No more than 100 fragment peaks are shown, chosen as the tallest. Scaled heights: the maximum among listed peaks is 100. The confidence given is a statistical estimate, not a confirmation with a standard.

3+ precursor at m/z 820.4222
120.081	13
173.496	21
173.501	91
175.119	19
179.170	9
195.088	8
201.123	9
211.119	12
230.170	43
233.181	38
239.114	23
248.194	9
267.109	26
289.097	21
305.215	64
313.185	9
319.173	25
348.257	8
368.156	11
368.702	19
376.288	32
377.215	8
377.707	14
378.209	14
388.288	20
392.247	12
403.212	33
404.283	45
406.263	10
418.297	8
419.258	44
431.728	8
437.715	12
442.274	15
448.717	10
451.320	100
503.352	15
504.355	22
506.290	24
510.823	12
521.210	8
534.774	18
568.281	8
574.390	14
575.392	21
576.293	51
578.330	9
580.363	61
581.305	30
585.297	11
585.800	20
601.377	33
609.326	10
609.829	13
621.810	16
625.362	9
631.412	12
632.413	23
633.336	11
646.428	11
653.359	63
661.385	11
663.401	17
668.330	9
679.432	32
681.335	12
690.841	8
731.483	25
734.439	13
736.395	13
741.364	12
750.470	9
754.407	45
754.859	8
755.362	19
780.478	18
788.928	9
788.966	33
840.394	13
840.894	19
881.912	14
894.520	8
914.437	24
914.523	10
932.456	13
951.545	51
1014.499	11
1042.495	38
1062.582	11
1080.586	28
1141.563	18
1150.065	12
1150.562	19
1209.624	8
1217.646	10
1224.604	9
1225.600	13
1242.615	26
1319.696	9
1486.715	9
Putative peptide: (tmtpro)-NSFTC(cam)QVTHEGNTVEK(tmtpro) (99%)
PTMs: a TMTpro tag on the N-terminus, carbamidomethylation on C5 and a TMTpro tag on K16; Elemental formula: C92[13C]14H169N25[15N]4O35S; Monoisotopic mass: 2458.2408 Da; Precursor mass error: +1.6 ppm; Bond coverage: 15 of 15
Fragment annotation:
120.081 imm(F)
305.215 intact tag
368.156 internal THE
419.258 b1
451.320 y1
506.290 b2
580.363 y2
609.326 y8++
609.829 y8++ 13C
625.362 a3
653.359 b3
679.432 y3
681.335 b9-H2O++
736.395 b4-H2O
754.407 b4
754.859 b10++
780.478 y4
840.394 b12++
840.894 b12++ 13C
881.912 b13-H2O++
894.520 y5
914.437 b5
951.545 y6
1014.499 a6
1042.495 b6
1062.582 y7-H2O
1080.586 y7
1141.563 b7
1217.646 y8
1224.604 b8-H2O
1225.600 b8-H2O 13C
1242.615 b8

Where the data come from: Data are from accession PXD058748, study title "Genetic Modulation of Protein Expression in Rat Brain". Taxonomy: Rattus norvegicus. Brain proteomes of two parental rat strains and 29 HXB/BXH recombinant inbred strains were profiled by TMT-based proteomics to map genetic regulation of protein expression. Runs are fractions of pooled TMT-labelled samples, so individual strains are mixed within each run. Experimental condition: material: whole brain. The proteins had been digested by trypsin. Acquisition: HCD on Orbitrap Fusion.